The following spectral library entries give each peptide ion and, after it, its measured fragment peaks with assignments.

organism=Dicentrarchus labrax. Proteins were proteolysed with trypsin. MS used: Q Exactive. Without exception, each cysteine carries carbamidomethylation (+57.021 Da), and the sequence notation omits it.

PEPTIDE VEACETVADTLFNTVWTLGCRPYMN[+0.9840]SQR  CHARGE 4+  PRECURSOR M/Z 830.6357
229.118 : 31 = b2; 232.075 : 9 = internal AC; 250.118 : 10; 262.119 : 9 = internal FN
270.109 : 14; 284.103 : 9; 290.080 : 9 = internal CE; 300.155 : 15 = b3
301.130 : 8; 312.156 : 7; 345.156 : 9; 361.118 : 8 = internal EAC
373.118 : 8; 373.187 : 15 = y3-NH3; 379.197 : 9; 390.210 : 100 = y3
420.224 : 10; 450.271 : 11; 472.252 : 8; 478.267 : 13
488.767 : 11; 491.261 : 9; 505.238 : 14 = y4; 543.224 : 8
561.234 : 8; 595.345 : 7; 635.278 : 12 = y10++; 672.265 : 15 = b6-H2O
690.276 : 13 = b6; 691.818 : 10 = y11++; 714.379 : 8; 742.342 : 27 = y12++
747.449 : 18; 771.335 : 13 = b7-H2O; 789.345 : 17 = b7; 812.401 : 8
822.474 : 8; 835.383 : 55 = y13++; 835.884 : 67 = y13++ iso1; 846.519 : 7
879.474 : 11; 884.916 : 21 = y14++; 896.395 : 15 = y7; 900.484 : 10
925.481 : 8; 935.441 : 16 = y15++; 975.410 : 8 = b9; 976.525 : 66
982.504 : 10; 983.951 : 11 = y16-NH3++; 992.464 : 21 = y16++; 1018.593 : 24
1053.540 : 24; 1056.995 : 8 = y17-H2O++; 1057.490 : 16 = y17-NH3++; 1058.457 : 13
1065.997 : 26 = y17++; 1076.455 : 11 = b10; 1105.625 : 7; 1139.589 : 14
1253.641 : 10; 1280.560 : 13; 1594.711 : 7; 1595.720 : 8
Match confidence: high

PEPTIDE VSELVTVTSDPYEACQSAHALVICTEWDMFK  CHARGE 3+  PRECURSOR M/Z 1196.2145
270.145 : 8; 282.180 : 12; 294.180 : 14 = y2; 296.197 : 11
298.139 : 72 = b3-H2O; 302.171 : 9 = internal TVT; 312.155 : 17 = internal SEL-H2O; 316.150 : 52 = b3
330.166 : 70 = internal SEL; 342.202 : 10 = internal ELV; 370.196 : 9; 390.165 : 18 = internal PYE
397.208 : 9; 399.187 : 12; 401.238 : 31 = a4; 411.223 : 20 = b4-H2O
415.218 : 9; 425.219 : 29 = y3; 429.234 : 100 = b4; 480.245 : 11
494.258 : 13; 498.255 : 19; 500.307 : 16 = a5; 510.292 : 12 = b5-H2O
512.271 : 29; 528.301 : 26 = b5; 530.280 : 15; 540.247 : 23 = y4
593.328 : 20; 611.338 : 48 = b6-H2O; 629.348 : 20 = b6; 710.407 : 17 = b7-H2O
726.329 : 26 = y5; 855.371 : 9 = y6; 956.415 : 12 = y7; 996.021 : 10
1005.532 : 11; 1044.416 : 10; 1083.989 : 9 = y18++; 1115.462 : 9
1116.450 : 41 = y8; 1228.536 : 14; 1229.532 : 53 = y9; 1278.569 : 26 = y21++
1279.074 : 56 = y21++ iso1; 1327.604 : 15; 1328.606 : 42 = y10; 1347.527 : 8
1363.695 : 8; 1379.598 : 10 = y23++; 1430.113 : 11 = y24++; 1430.634 : 28
1440.702 : 11; 1441.694 : 27 = y11; 1512.715 : 26 = y12; 1513.725 : 29 = y12 iso1
1530.191 : 10 = y26++; 1530.681 : 28 = y26++ iso1; 1580.721 : 10; 1630.711 : 16
1649.778 : 18 = y13; 1807.854 : 20 = y15; 2096.958 : 9; 2167.972 : 9
Match confidence: fairly high

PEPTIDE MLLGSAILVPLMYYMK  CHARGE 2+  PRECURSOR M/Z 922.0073
129.102 : 14 = y1-H2O; 136.075 : 68 = imm. Y; 144.564 : 12; 147.112 : 28 = y1
162.091 : 12; 169.133 : 17 = internal VP-CO; 172.115 : 20; 175.119 : 14
183.149 : 15 = internal PL-CO; 196.768 : 12; 197.128 : 13 = internal VP; 198.087 : 11
211.144 : 16 = internal PL; 217.137 : 68 = a2; 227.174 : 11 = internal LL; 233.128 : 44
245.132 : 47 = b2; 254.149 : 14; 261.123 : 40; 288.202 : 24
299.138 : 12; 311.171 : 17; 329.181 : 14 = internal LGSA; 342.183 : 13 = internal PLM
385.190 : 11; 414.271 : 12; 441.215 : 16 = y3; 442.211 : 9
442.265 : 11; 460.222 : 9; 464.284 : 12; 477.252 : 16
505.247 : 9 = internal PLMY; 555.295 : 11 = b6-H2O; 573.305 : 10 = b6; 593.361 : 10
604.279 : 24 = y4; 650.243 : 10; 667.828 : 10; 668.313 : 18 = internal PLMYY
735.317 : 16 = y5; 809.452 : 10; 926.470 : 11; 945.454 : 100 = y7
1013.495 : 12; 1044.524 : 35 = y8; 1053.571 : 17; 1064.523 : 11
1124.610 : 18; 1142.541 : 14; 1157.609 : 25 = y9; 1195.649 : 36
1270.685 : 12 = y10; 1271.697 : 13 = y10 iso1; 1273.578 : 21; 1308.734 : 18
1320.279 : 9; 1342.728 : 13; 1428.768 : 10 = y12; 1438.789 : 11
1469.718 : 18; 1470.703 : 19; 1485.782 : 12 = y13; 1771.045 : 11
Match confidence: fairly high

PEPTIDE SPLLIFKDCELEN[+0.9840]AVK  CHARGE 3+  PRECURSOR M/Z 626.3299
129.102 : 100 = y1-H2O; 130.086 : 31 = y1-NH3; 136.076 : 13; 143.118 : 8
147.113 : 48 = y1; 157.097 : 70 = a2; 159.077 : 9; 159.092 : 11
169.134 : 16; 175.119 : 10; 183.149 : 40 = internal PL-CO; 185.092 : 56 = b2
185.165 : 10; 199.181 : 44 = internal LL-CO; 201.123 : 7; 211.144 : 34 = internal PL
215.139 : 7; 217.137 : 22; 227.175 : 42 = internal LL; 233.165 : 15
245.132 : 7; 246.181 : 11 = y2; 249.123 : 7; 272.106 : 19
276.170 : 24 = internal FK; 280.166 : 18 = b3-H2O; 298.176 : 58 = b3; 317.218 : 15 = y3
324.228 : 14 = internal PLL; 340.259 : 9 = internal LLI; 347.229 : 13; 383.265 : 9 = a4
411.261 : 23 = b4; 432.244 : 11 = y4; 446.297 : 8; 487.262 : 17
504.282 : 8 = internal IFKD; 561.289 : 12 = y5; 577.296 : 7; 582.372 : 6
603.786 : 23 = y10++; 672.357 : 8; 673.360 : 14; 674.371 : 20 = y6
677.322 : 35 = y11++; 733.423 : 8; 733.863 : 23 = y12++; 735.382 : 8
756.435 : 9; 757.438 : 16; 790.404 : 15 = y13++; 790.905 : 19 = y13++ iso1
830.441 : 7; 847.465 : 29; 857.482 : 7; 960.553 : 12
963.445 : 22 = y8; 977.505 : 10; 1037.417 : 12; 1060.465 : 7 = y9-H2O
1078.473 : 54 = y9; 1108.461 : 8; 1206.568 : 18 = y10; 1353.635 : 14 = y11
Match confidence: high